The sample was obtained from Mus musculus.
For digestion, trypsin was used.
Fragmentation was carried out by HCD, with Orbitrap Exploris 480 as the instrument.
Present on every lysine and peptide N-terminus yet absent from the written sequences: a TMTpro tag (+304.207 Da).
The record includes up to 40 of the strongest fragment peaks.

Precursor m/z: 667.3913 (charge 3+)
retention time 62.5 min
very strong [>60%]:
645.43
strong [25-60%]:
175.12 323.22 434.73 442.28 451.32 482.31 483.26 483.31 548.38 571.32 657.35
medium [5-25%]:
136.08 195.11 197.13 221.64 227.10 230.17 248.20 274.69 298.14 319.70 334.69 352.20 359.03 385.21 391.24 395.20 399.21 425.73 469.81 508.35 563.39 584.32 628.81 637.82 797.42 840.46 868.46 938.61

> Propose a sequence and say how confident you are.
#1 HEPEAPPPPVPPK (99%)

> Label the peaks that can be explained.
m/z 451.32: y1
m/z 548.38: y2
m/z 274.69: y2²⁺
m/z 645.43: y3
m/z 323.22: y3²⁺
m/z 938.61: y6
m/z 469.81: y6²⁺
m/z 442.28: b1
m/z 221.64: b1²⁺
m/z 571.32: b2
m/z 334.69: b3²⁺
m/z 797.42: b4
m/z 399.21: b4²⁺
m/z 868.46: b5
m/z 434.73: b5²⁺
m/z 483.26: b6²⁺
m/z 425.73: b5-H2O²⁺
m/z 840.46: a5
m/z 195.11: int PP
m/z 197.13: int PV
m/z 227.10: int EP
m/z 298.14: int PEA
m/z 391.24: int PPPV
m/z 395.20: int PEAP